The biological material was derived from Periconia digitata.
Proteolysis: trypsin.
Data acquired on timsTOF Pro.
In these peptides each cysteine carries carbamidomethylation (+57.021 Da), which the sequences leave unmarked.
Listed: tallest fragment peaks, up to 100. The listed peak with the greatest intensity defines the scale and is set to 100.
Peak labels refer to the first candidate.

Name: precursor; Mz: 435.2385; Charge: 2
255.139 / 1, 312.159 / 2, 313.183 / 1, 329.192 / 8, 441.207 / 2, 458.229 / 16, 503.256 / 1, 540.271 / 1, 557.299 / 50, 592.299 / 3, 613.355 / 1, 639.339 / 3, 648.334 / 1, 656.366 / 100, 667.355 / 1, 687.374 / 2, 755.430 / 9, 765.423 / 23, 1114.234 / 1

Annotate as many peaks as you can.
ion	m/z
y(3) +GPR	329.192
y(4) +E	458.229
y(5) +V	557.299
y(6) +V	656.366
y(7) +V	755.430
b(3) +NVV	313.183
y(2)-NH3	255.139
y(3)-NH3	312.159
y(4)-NH3	441.207
y(5)-NH3	540.271
y(6)-NH3	639.339

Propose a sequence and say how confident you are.
NVVVEGPR
Est. probability: 0.99

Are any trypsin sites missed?
It has none.